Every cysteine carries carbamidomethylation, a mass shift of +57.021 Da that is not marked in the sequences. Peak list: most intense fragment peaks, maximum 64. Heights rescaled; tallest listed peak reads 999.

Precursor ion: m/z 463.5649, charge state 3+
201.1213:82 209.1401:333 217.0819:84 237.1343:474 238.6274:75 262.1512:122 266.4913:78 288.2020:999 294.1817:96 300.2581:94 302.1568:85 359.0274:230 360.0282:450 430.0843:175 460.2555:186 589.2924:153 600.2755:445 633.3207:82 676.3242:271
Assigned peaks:
288.2020: y2 +LR
589.2924: y5 +EGD
676.3242: y6 +S
237.1343: b2 +HV
600.2755: b5 +TFD
209.1401: a2
201.1213: internal VT
217.0819: internal SE
Match: HVTFDISEGDLR
Certainty: high
Molecular formula: C60H93N17O21
Monoisotopic mass: 1387.6732 Da
Mass error: -0.2 ppm
Explained intensity: 63%
From protein: Ferredoxin--NADP reductase (petH, P31973)

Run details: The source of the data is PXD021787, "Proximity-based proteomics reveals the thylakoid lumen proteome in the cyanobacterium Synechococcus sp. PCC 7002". The study's record names Synechococcus sp. and Picosynechococcus sp. PCC 7002. Sample details: strain: PCC 7002; material: cells; medium: A+ medium, 37 °C, continuous light; treatment: biotin-phenol 2.5 mM 30 min then H2O2 10 mM 1 min (APEX2 labelling); extract: streptavidin enrichment of biotinylated proteins, on-bead trypsin digest. Proteolytic enzyme: trypsin. For these measurements the instrument was Q Exactive HF-X. Processing: isotope clusters collapsed and converted to charge 1; other peaks left as measured.